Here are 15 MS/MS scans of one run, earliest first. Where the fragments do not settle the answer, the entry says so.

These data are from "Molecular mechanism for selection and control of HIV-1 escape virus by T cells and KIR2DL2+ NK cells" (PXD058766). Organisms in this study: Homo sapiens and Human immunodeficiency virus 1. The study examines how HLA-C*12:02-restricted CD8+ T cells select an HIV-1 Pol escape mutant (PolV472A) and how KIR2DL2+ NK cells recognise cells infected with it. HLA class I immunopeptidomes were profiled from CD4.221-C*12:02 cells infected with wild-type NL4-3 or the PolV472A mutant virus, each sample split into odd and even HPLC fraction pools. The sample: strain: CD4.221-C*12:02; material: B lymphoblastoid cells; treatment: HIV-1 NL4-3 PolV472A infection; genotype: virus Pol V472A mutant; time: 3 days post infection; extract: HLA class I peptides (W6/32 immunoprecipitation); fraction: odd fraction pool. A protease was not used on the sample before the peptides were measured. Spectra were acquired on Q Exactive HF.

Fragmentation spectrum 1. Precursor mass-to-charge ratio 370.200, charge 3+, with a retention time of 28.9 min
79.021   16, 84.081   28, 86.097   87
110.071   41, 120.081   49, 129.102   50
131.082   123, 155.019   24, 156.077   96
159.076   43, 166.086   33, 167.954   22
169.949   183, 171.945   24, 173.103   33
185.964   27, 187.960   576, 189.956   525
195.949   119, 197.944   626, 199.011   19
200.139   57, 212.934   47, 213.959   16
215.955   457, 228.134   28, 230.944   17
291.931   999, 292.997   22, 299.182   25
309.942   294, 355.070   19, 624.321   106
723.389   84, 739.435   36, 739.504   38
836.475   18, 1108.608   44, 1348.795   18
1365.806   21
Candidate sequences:
1. SANLVGPRSAH (good)
Modifications: none
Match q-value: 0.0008
Residues whose order the peaks leave open: S1-A2, G6-A10
Marked peaks:
* 86.097 = L/I immonium
* 110.071 = H immonium
* 131.082 = a2
* 156.077 = y1
* 159.076 = b2
* 624.321 = y6
* 723.389 = y7
* 836.475 = y8

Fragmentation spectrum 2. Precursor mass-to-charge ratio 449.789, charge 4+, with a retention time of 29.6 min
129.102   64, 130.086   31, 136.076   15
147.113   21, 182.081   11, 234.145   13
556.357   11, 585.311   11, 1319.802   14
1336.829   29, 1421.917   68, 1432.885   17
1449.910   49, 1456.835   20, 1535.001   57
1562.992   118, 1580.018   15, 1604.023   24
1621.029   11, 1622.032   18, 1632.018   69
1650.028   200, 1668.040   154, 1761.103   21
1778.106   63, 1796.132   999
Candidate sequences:
1. KRKRIEAIRGQILSK (good)
Modifications: none
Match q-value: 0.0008
Residues whose order the peaks leave open: R2-Q11
Marked peaks:
* 129.102 = y1-18
* 130.086 = y1-17
* 147.113 = y1
* 234.145 = y2
* 1319.802 = b11-17
* 1336.829 = b11
* 1421.917 = a12
* 1432.885 = b12-17
* 1449.910 = b12
* 1535.001 = a13
* 1562.992 = b13
* 1622.032 = a14
* 1632.018 = b14-18
* 1650.028 = b14
* 1668.040 = y14
* 1796.132 = p

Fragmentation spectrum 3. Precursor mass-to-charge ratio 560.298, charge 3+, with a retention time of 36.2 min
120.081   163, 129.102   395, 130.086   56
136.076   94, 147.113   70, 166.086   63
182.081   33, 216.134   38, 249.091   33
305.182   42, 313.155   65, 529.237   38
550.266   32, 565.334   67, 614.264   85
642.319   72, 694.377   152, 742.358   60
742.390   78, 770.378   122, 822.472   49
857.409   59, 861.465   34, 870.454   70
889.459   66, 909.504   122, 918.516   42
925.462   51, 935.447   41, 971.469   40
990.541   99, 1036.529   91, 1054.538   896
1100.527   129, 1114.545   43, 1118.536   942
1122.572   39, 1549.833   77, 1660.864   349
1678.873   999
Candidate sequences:
1. ENRELQSKEFLSAK (firm)
Modifications: none
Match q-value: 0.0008
Residues whose order the peaks leave open: N2-E4, F10-L11, S12-A13
Marked peaks:
* 120.081 = F immonium
* 129.102 = y1-18
* 130.086 = y1-17
* 147.113 = y1
* 305.182 = y3
* 313.155 = b5-17(2+)
* 529.237 = b4
* 565.334 = y5
* 642.319 = b5
* 694.377 = y6
* 770.378 = b6
* 822.472 = y7
* 857.409 = b7
* 909.504 = y8
* 1114.545 = b9
* 1549.833 = y13
* 1678.873 = p

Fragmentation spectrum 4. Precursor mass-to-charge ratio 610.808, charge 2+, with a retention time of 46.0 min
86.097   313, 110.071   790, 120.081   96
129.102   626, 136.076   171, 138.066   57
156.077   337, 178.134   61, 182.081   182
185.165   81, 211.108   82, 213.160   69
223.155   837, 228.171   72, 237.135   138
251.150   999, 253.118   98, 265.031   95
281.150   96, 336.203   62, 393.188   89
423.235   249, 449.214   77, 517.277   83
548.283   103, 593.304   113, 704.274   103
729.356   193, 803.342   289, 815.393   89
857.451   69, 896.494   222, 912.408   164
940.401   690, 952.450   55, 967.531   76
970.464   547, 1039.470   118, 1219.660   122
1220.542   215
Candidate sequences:
1. HLPSDFTPAVH (good)
Modifications: none
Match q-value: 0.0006
Residues whose order the peaks leave open: H1-L2, P3-T7, P8-V10
Marked peaks:
* 86.097 = L/I immonium
* 110.071 = H immonium
* 120.081 = F immonium
* 138.066 = y1-18
* 156.077 = y1
* 223.155 = a2
* 237.135 = y2-18
* 251.150 = b2
* 423.235 = y4
* 952.450 = y9-18
* 970.464 = y9

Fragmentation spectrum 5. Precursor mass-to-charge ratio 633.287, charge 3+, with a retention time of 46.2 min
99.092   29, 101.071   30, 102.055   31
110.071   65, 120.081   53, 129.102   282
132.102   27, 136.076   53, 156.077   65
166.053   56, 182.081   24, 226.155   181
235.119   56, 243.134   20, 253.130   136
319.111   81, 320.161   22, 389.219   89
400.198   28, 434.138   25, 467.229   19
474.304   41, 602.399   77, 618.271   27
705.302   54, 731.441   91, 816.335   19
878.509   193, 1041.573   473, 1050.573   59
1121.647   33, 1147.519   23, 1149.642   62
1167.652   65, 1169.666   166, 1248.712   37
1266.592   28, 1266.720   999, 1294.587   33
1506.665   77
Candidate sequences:
1. (pyro)-QPKDFHHHHFPDMEI (good)
Modifications: cyclisation to pyroglutamate on the N-terminus
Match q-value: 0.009
Residues whose order the peaks leave open: Q1-H9, P11-D12, M13-E14
Marked peaks:
* 101.071 = Q immonium
* 102.055 = E immonium
* 110.071 = H immonium
* 120.081 = F immonium
* 132.102 = y1
* 243.134 = y2-18
* 320.161 = b3-17
* 1147.519 = b9
* 1266.592 = a10
* 1294.587 = b10
* 1506.665 = b12

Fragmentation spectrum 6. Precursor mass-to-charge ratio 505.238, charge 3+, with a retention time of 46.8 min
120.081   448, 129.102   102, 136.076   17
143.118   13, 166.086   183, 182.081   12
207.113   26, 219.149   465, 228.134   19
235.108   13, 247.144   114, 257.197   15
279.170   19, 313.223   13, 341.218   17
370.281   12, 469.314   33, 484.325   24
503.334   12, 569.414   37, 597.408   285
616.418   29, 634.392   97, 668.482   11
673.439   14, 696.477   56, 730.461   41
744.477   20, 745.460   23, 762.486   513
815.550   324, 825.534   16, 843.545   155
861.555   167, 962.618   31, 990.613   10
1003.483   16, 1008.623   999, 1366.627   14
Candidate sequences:
1. FSFEGPEKVHSSY (good)
Modifications: none
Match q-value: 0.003
Residues whose order the peaks leave open: F3-E4, G5-S12
Marked peaks:
* 120.081 = F immonium
* 136.076 = Y immonium
* 182.081 = y1
* 207.113 = a2
* 235.108 = b2
* 1003.483 = y9
* 1366.627 = y12
Likely interfering peptide: FVKKIGGIF/2 at m/z 504.82, with y1 166.086, b2 247.144, y2 279.170, b4 503.334, b5 616.418, y6 634.392, b6 673.439, b7 730.461, y7 762.486, b8 843.545, y8 861.555

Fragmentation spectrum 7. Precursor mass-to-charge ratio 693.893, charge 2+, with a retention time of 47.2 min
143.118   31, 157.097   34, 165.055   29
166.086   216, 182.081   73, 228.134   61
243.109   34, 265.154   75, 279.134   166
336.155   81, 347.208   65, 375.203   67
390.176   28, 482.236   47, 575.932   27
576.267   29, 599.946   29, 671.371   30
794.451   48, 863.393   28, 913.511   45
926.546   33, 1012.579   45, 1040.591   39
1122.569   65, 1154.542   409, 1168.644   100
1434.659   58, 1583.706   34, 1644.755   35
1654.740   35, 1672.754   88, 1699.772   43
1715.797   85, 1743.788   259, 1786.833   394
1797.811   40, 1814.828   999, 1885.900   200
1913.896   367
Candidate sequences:
1. VGAFVNKPINQVT (good)
Modifications: none
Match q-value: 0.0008
Residues whose order the peaks leave open: V1-G2, N6-K7, P8-I9, V12-T13
Marked peaks:
* 157.097 = b2
* 228.134 = b3
* 347.208 = a4
* 375.203 = b4
* 671.371 = y6
* 913.511 = y8
* 926.546 = b9
* 1012.579 = y9
* 1040.591 = b10
* 1168.644 = b11

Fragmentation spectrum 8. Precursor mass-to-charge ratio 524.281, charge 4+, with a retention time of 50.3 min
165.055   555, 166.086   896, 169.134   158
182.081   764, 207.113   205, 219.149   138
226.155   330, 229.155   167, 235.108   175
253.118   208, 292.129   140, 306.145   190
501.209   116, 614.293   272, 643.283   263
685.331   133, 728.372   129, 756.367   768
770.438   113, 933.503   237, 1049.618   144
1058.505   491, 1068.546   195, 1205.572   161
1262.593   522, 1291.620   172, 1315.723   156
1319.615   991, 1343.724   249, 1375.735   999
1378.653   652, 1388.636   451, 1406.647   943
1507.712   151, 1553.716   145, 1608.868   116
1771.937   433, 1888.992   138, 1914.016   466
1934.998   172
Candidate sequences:
1. AAYAHELPKYGVKVGLTNY (tentative)
Marked peaks:
* 182.081 = y1
* 306.145 = b3
* 501.209 = int. YAHE
* 643.283 = b6
* 728.372 = a7
* 756.367 = b7
* 933.503 = y9-17
* 1771.937 = y16-17
* 1934.998 = y17-17

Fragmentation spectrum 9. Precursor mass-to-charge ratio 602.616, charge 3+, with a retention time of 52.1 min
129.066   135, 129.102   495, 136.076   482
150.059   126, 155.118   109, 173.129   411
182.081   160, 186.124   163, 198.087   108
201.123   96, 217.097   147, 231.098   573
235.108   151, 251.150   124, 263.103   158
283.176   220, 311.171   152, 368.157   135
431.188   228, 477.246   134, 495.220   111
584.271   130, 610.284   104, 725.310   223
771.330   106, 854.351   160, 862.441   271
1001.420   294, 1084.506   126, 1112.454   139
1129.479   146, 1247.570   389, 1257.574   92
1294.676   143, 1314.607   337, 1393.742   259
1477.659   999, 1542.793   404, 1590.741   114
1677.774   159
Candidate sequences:
1. GASIYGKQFEDELHPD (firm)
Modifications: none
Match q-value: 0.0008
Residues whose order the peaks leave open: G1-A2, E12-L13, P15-D16
Marked peaks:
* 129.066 = b2
* 136.076 = Y immonium
* 173.129 = int. SI-28
* 186.124 = int. GK
* 198.087 = b3-18
* 201.123 = int. SI
* 231.098 = y2
* 251.150 = int. LH
* 311.171 = b4-18
* 368.157 = y3
* 477.246 = int. YGKQ
* 495.220 = int. DELH
* 610.284 = y5
* 725.310 = y6
* 854.351 = y7
* 1001.420 = y8
* 1112.454 = y9-17
* 1129.479 = y9
* 1257.574 = y10
* 1314.607 = y11
* 1477.659 = y12
* 1590.741 = y13
* 1677.774 = y14

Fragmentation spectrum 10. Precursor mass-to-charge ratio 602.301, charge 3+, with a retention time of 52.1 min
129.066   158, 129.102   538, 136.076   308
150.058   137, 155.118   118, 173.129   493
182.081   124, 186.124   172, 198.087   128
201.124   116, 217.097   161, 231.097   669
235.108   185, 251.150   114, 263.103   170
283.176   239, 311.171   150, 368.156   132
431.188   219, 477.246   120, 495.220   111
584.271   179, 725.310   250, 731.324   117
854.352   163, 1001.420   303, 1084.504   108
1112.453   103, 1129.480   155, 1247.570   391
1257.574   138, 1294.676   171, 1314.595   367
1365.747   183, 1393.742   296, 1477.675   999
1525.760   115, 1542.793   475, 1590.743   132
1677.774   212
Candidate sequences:
1. FDPLKNQDEINKNVM (tentative)
Marked peaks:
* 150.058 = y1
* 235.108 = a2
* 263.103 = b2
* 1525.760 = y13-17
* 1542.793 = y13
Likely interfering peptide: GASIYGKQFEDELHPD/3 at m/z 602.62, with b2 129.066, y2 231.097, y3 368.156, y6 725.310, y7 854.352, y8 1001.420, y9 1129.480, y10 1257.574, y11 1314.595, y13 1590.743, y14 1677.774

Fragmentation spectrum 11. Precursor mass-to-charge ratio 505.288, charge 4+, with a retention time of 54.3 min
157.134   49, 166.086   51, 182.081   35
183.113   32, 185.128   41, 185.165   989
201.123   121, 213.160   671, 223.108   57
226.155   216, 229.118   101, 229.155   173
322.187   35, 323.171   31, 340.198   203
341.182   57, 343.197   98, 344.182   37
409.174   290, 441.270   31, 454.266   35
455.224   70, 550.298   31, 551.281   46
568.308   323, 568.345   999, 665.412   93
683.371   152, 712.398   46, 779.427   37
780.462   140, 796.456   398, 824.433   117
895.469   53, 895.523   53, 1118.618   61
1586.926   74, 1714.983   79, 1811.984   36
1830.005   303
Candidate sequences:
1. DLKDKYKNIGAKLVQDVA (good)
Modifications: none
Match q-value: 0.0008
Residues whose order the peaks leave open: D1-L2, K3-I9, G10-V14, V17-A18
Marked peaks:
* 201.123 = a2
* 229.118 = b2
* 1118.618 = b9
* 1586.926 = b14
* 1714.983 = b15
* 1830.005 = b16
Likely interfering peptide: IVIDPKNPL/2 at m/z 504.81, with b2 213.160, y2 229.155, y3 343.197, b4 441.270, y5 568.345, y6 683.371, b7 780.462, y7 796.456, y8 895.523

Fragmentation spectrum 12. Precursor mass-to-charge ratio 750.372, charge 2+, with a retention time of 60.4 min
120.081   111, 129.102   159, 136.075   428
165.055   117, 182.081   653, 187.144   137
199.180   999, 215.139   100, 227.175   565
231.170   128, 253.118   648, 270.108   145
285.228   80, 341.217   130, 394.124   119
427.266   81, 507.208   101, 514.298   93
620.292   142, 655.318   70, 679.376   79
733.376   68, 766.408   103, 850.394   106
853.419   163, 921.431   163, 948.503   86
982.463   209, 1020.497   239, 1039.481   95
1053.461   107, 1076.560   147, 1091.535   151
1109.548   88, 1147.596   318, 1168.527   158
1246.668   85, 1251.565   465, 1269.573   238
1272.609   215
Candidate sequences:
1. TPHLEFQEGETIV (good)
Modifications: none
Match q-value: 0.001
Residues whose order the peaks leave open: T1-Q7, I12-V13
Marked peaks:
* 120.081 = F immonium
* 231.170 = y2
* 853.419 = b7
* 982.463 = b8
* 1039.481 = b9
* 1168.527 = b10
* 1251.565 = b11-18
* 1269.573 = b11
Likely interfering peptide: IIYDDLSKQAVAY/2 at m/z 749.89, with y1 182.081, b2 227.175, y2 253.118, b5 620.292, y6 679.376, b6 733.376, y7 766.408, b8 948.503, b9 1076.560, y10 1109.548, b10 1147.596, b11 1246.668, y11 1272.609

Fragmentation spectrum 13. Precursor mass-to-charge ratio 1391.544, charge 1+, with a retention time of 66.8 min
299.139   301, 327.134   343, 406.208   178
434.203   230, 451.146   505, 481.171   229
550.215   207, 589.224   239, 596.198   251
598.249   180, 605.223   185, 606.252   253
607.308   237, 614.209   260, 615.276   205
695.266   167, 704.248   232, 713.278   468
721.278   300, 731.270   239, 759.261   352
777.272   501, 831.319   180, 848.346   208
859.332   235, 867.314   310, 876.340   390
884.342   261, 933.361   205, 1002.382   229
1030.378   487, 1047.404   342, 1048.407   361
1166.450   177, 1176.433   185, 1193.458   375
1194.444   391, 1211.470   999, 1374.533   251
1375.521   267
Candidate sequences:
1. YYYDGDVGNYY (tentative)
2. YYDGDVGNYYY (speculative)
Another sequence also explains some of the peaks.
Marked peaks, taking the likeliest candidate:
* 299.139 = a2
* 327.134 = b2
* 434.203 = int. VGNY
* 451.146 = int. YDGD
* 598.249 = y5-17
* 605.223 = b4
* 615.276 = y5
* 713.278 = y6-17
* 759.261 = b6-18
* 777.272 = b6
* 848.346 = a7
* 876.340 = b7
* 884.342 = y8-18
* 933.361 = b8
* 1030.378 = b9-17
* 1047.404 = b9
* 1048.407 = b9 M+1

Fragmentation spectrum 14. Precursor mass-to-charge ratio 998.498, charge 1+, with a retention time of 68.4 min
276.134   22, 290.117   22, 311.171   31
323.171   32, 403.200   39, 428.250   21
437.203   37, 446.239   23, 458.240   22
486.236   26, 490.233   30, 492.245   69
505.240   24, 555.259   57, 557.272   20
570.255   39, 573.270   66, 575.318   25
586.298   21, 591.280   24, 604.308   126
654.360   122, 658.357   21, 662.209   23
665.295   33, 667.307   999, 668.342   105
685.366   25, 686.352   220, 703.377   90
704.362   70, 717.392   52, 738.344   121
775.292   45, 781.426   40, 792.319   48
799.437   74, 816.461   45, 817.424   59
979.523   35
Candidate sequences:
1. FLAPPGAYY (firm)
Modifications: none
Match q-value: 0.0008
Residues whose order the peaks leave open: F1-L2, P5-A7
Marked peaks:
* 323.171 = int. APPG
* 486.236 = int. PPGAY
* 570.255 = y5
* 654.360 = b7
* 667.307 = y6
* 738.344 = y7
* 817.424 = b8

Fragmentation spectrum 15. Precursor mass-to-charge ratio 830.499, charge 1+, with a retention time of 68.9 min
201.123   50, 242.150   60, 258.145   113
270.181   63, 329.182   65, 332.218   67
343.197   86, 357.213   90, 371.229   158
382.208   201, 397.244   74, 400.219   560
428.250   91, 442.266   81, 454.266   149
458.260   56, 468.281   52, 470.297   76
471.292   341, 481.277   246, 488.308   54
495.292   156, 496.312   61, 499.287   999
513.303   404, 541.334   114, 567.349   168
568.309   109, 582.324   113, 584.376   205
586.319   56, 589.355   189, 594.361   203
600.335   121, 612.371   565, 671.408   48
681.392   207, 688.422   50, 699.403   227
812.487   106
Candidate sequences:
1. AAVTGVLSL (firm)
Modifications: none
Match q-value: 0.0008
Residues whose order the peaks leave open: none
Marked peaks:
* 201.123 = y2-18
* 242.150 = b3
* 258.145 = int. VTG
* 270.181 = int. GVL
* 329.182 = int. AVTG
* 332.218 = y3
* 343.197 = b4
* 357.213 = int. VTGV
* 371.229 = int. TGVL
* 382.208 = b5-18
* 400.219 = b5
* 470.297 = y5-18
* 471.292 = a6
* 481.277 = b6-18
* 488.308 = y5
* 499.287 = b6
* 584.376 = a7
* 589.355 = y6
* 594.361 = b7-18
* 612.371 = b7
* 671.408 = a8
* 681.392 = b8-18
* 688.422 = y7
* 699.403 = b8
* 812.487 = p-18